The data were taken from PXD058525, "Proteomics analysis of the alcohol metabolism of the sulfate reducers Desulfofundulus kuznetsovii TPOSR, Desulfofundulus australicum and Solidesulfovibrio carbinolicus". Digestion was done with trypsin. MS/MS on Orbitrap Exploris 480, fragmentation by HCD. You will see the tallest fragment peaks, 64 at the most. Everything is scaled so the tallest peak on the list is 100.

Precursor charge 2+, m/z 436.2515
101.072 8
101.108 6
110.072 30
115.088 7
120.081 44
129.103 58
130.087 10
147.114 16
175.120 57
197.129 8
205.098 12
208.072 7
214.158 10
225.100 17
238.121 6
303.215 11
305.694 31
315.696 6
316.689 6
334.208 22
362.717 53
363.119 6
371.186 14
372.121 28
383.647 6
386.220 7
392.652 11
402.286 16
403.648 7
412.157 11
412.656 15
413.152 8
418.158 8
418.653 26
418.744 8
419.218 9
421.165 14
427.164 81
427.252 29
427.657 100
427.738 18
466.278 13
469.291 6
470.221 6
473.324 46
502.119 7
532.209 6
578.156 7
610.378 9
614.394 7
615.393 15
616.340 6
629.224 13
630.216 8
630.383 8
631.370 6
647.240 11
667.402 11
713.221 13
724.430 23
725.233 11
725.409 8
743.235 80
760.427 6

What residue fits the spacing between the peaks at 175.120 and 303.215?
gap=128.095; residue=lysine (K); residue mass=128.095

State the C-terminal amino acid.
Residue: arginine (R).

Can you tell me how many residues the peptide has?
Residues: 8.

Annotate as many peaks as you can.
y1 175.120; y2 303.215; y3 402.286; y4 473.324; y5 610.378; y5++ 305.694; y6 667.402; y6++ 334.208; y7 724.430; y7++ 362.717; b2 205.098; b5 470.221; prec-H2O++ 427.252; prec-NH3++ 427.738; imm. K 101.108; imm. H 110.072; imm. F 120.081

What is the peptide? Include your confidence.
FGGHAVKR, probability 0.99

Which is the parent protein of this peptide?
6-phosphogluconate dehydrogenase (Decarboxylating) (gnd, A0A4P6HNX9, Solidesulfovibrio carbinolicus), residues 295 to 302.

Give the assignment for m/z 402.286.
At m/z 402.286 the ion is y3, which denotes the last 3 residues (VKR), charge 1+.

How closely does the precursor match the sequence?
The error is +6.9 ppm relative to the theoretical m/z of 436.2485.

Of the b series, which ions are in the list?
b2 and b5.